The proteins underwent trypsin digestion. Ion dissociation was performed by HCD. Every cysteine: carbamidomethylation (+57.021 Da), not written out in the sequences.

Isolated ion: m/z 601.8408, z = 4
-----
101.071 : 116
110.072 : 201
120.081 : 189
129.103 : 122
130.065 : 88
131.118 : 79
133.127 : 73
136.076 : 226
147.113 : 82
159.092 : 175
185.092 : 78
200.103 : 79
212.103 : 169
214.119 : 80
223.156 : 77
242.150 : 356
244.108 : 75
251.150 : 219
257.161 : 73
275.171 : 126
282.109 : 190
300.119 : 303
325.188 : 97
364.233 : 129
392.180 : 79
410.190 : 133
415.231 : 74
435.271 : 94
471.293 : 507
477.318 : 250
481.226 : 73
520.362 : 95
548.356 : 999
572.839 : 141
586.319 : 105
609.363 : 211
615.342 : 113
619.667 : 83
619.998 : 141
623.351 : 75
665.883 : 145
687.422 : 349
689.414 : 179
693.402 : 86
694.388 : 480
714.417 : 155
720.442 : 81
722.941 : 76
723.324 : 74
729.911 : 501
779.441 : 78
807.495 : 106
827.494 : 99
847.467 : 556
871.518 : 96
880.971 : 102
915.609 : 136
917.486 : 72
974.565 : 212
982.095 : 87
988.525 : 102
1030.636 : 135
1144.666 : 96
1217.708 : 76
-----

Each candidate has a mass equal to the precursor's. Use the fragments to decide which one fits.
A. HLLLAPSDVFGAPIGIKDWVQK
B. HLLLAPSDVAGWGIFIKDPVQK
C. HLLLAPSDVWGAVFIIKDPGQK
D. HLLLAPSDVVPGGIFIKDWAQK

Choice B (HLLLAPSDVAGWGIFIKDPVQK).

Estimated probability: 0.99
Fragment ions: 548.356 b5 | 847.467 b8 | 471.293 y4 | 729.911 y13^2+ | 694.388 y12^2+ | 300.119 int PSD | 477.318 b4 | 251.150 b2 | 974.565 y8 | 110.072 imm(H) | 282.109 int PSD-H2O | 120.081 imm(F) | 159.092 imm(W) | 714.417 y6 | 665.883 y11^2+ | 572.839 y10^2+ | 619.998 y17^3+ M+1 | 364.233 b3 | 275.171 y2 | 129.103 y1-H2O | 101.071 imm(Q) | 586.319 y5 | 827.494 y7 | 325.188 int PVQ | 1144.666 y10 | 520.362 a5 | 619.667 y17^3+ | 147.113 y1 | 185.092 int PS | 779.441 y14^2+ | 223.156 a2 | 244.108 int GW | 415.231 b8-H2O^2+ | 257.161 y2-H2O